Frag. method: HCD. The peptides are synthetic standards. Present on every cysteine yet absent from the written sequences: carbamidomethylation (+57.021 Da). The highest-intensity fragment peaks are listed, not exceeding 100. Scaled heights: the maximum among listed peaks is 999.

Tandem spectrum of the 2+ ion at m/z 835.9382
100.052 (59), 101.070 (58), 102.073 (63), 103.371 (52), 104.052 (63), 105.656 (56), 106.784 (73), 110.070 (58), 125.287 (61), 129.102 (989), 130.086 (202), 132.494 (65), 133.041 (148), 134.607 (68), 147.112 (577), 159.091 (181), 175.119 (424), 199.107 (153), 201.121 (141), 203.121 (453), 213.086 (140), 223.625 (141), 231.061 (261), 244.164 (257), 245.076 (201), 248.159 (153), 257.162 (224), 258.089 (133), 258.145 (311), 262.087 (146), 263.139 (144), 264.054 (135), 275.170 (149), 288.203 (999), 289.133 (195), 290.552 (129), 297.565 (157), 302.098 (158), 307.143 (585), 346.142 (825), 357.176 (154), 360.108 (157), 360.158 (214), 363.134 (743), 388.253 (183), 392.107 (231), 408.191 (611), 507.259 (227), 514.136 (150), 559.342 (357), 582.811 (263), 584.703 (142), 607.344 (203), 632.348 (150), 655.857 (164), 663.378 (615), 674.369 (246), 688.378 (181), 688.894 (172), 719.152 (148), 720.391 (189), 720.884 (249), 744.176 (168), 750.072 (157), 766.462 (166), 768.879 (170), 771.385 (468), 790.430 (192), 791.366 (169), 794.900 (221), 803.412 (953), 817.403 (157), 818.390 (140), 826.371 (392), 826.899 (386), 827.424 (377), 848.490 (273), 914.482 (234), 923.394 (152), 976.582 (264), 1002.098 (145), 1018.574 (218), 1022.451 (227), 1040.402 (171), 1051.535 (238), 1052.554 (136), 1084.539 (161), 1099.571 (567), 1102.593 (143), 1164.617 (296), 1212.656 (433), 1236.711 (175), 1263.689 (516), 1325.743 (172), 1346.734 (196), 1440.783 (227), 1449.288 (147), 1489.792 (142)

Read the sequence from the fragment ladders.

In neutral form, the 2+ precursor at m/z 835.9382 has a mass of 1669.862 Da.

Here is the y series, read from the C-terminus and starting from water plus a proton (19.018):
y1 147.112: +128.094 = K
y2 307.143: +160.031 = C(+57.02)
y3 408.191: +101.048 = T
y4 507.259: +99.068 = V
y ion 1099.571: +592.312 = residues left unassigned
y ion 1212.656: +113.085 = L/I
y ion 1325.743: +113.087 = L/I
y ion 1440.783: +115.040 = D
Gap from the last y ion to MH+: 230.09 = tentatively E + T, order unknown

b fragments, read from the N-terminus, starting with one proton (1.007):
b ion 346.142: +345.135 = residues left unassigned
b ion 914.482: +568.340 = residues left unassigned
b ion 1051.535: +137.053 = H
b ion 1164.617: +113.082 = L/I
b ion 1263.689: +99.072 = V
Remainder from the last b ion to MH+ minus water: 389.17 = residues left unassigned

The complement of y 1099.571 lies 342.18 from b 914.482: tentatively R + W, order unknown

Reading, N- to C-terminus: [230.09 Da]DLL[342.18 Da]HLVTCK (unresolved stretches are given as masses). L is written for L/I.

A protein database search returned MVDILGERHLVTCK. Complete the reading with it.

- MV: calculated 230.109, observed 230.09
- GER: calculated 342.165, observed 342.18
Its calculated mass is 1669.864 Da, and the precursor gives 1669.862.

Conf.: 99%
Ion assignments: y1-H2O = 129.102, b3 = 346.142, y11^2 = 663.378, y3 = 408.191, y2 = 307.143, y1 = 147.112, y9 = 1099.571, b11 = 1263.689, a2 = 203.121, y10 = 1212.656, parent-NH3^2 = 827.424, b10 = 1164.617, b10^2 = 582.811, y12^2 = 720.884, b12-NH3^2 = 674.369, b9 = 1051.535, b8 = 914.482, y12 = 1440.783, y4 = 507.259, y1-NH3 = 130.086, b12-H2O = 1346.734, y2-H2O = 289.133, y11 = 1325.743, b11^2 = 632.348, imm. M = 104.052, imm. H = 110.070